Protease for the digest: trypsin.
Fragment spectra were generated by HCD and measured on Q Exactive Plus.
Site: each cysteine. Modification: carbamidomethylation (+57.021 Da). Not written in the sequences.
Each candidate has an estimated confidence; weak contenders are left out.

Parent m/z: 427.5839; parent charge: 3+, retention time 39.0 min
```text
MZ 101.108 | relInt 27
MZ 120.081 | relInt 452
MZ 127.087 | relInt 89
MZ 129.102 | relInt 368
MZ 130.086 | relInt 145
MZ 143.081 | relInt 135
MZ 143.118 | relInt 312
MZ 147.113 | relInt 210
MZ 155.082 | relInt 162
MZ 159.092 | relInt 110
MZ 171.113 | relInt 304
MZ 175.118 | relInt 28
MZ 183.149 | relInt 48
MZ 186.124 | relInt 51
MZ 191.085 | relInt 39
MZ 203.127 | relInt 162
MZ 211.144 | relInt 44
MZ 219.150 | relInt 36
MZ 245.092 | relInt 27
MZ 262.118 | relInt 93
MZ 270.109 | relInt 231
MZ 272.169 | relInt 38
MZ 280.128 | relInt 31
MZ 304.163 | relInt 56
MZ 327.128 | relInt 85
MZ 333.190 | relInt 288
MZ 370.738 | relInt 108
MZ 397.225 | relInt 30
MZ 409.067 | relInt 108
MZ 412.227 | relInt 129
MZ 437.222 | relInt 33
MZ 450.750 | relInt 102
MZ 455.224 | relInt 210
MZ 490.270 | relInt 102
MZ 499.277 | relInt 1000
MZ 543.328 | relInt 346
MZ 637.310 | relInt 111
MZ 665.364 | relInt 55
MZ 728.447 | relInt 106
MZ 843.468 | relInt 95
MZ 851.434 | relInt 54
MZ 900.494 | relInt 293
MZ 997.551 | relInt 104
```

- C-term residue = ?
  Residue: lysine (K).

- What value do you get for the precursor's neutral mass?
  Evaluating 3 × (m/z − 1.00728) gives 1279.730 Da.

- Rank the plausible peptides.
  LGLPGDGKPIWK 99%

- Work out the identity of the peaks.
  Imm-K 101.108; internal PG-28 127.087; y1-18 129.102; y1-17 130.086; a2 143.118; y1 147.113; internal PG 155.082; Imm-W 159.092; b2 171.113; internal LP-28 183.149; internal GK 186.124; internal LP 211.144; internal PGD 270.109; y4^2+ 272.169; internal PGDG 327.128; y2 333.190; internal PIW 397.225; y8^2+ 450.750; internal PGDGK 455.224; y9-18^2+ 490.270; y9^2+ 499.277; y4 543.328; y6 728.447; y7 843.468; y8 900.494; y9 997.551

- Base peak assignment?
  The signal at m/z 499.277 corresponds to y9^2+, namely the last 9 residues (PGDGKPIWK), charge 2+.

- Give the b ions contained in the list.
  b2.